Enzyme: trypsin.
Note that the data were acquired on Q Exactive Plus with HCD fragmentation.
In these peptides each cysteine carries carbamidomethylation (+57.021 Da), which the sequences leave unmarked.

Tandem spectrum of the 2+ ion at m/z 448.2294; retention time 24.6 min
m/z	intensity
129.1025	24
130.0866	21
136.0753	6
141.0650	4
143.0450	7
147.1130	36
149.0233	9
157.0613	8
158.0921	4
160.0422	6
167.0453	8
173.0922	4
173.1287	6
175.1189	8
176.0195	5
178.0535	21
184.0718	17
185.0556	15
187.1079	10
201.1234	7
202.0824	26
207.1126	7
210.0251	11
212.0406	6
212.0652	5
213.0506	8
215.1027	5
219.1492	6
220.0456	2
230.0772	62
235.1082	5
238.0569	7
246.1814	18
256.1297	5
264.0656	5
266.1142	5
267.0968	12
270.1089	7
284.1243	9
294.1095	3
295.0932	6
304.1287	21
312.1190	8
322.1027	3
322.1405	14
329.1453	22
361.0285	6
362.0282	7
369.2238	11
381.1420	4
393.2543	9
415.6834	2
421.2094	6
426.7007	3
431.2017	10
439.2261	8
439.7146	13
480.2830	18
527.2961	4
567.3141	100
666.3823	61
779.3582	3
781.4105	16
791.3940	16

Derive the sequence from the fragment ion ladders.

A precursor at m/z 448.2294 with charge 2+ means a neutral mass of 894.444 Da.

y series | from C-terminus | start H2O + H+ (19.018):
y1 147.1130: +128.0952 = K
y2 246.1814: +99.0684 = V
y3 393.2543: +147.0729 = F
y4 480.2830: +87.0287 = S
y5 567.3141: +87.0311 = S
y6 666.3823: +99.0682 = V
y7 781.4105: +115.0282 = D
Mass difference, last y ion to MH+: 114.04 = N

b series, reading in from the N-terminus, initial value a proton (1.007):
b2 230.0772: +229.0699 = a mass that would fit D + N
b3 329.1453: +99.0681 = V

The peptide matched here is NDVSSFVK; its mass is calculated as 894.445 Da.

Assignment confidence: high, 99%
Ion assignments:
- y_5+, 567.3141
- b_2+, 230.0772
- y_6+, 666.3823
- y_1+, 147.1130
- a_2+, 202.0824
- y_1-H2O+, 129.1025
- b_3+, 329.1453
- y_1-NH3+, 130.0866
- internal SSF-H2O, 304.1287
- y_2+, 246.1814
- y_4+, 480.2830
- y_7+, 781.4105
- internal SSF, 322.1405
- p-NH3++, 439.7146
- internal VS, 187.1079
- y_3+, 393.2543
- b_2-NH3+, 213.0506
- b_3-NH3+, 312.1190
- p-H2O++, 439.2261
- internal SF-CO, 207.1126
- internal VSSF, 421.2094
- internal SF, 235.1082
- b_2-H2O+, 212.0652
- internal DV, 215.1027